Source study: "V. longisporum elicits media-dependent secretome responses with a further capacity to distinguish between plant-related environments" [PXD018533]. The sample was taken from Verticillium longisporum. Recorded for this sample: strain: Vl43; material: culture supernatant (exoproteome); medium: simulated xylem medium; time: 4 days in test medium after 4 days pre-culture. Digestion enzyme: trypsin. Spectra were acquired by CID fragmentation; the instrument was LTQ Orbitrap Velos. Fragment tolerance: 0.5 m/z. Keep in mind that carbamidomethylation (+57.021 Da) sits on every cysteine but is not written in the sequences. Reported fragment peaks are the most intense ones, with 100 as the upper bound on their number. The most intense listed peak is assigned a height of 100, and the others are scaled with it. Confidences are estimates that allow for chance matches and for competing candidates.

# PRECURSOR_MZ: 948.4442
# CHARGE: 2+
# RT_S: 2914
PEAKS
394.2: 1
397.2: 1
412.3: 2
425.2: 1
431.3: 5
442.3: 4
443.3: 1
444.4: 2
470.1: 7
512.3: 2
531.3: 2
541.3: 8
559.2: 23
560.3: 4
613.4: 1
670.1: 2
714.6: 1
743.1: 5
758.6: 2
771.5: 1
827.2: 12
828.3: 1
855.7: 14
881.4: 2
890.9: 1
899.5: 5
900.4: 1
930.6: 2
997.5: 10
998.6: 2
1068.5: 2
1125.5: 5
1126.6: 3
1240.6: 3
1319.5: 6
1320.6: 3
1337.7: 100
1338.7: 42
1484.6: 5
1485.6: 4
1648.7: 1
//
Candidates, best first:
1. N(+0.98)AGPAFPN(+0.98)GAPWTTTYTK - 99%
Mods: deamidation on N1 and deamidation on N8; Calculated mass: 1894.8737 Da; Share of listed intensity explained: 83%; Neutral mass: 1894.874 Da; Order not shown by the fragments: N1-A2, P4-A5, G9-A10, P11-T13, T15-K18
What each peak is:
y(4): 512.3
y(5): 613.4
y(8): 997.5
y(10): 1125.5
y(11): 1240.6
y(12): 1337.7
y(13)^2: 743.1
y(15)^2: 827.2
y(16)^2: 855.7
b(6): 559.2
b(10): 899.5
y(12)-H2O: 1319.5
b(6)-H2O: 541.3
b(10)-H2O: 881.4
b(6) isotope: 560.3
y(8) isotope: 998.6
y(10) isotope: 1126.6
y(12) isotope: 1338.7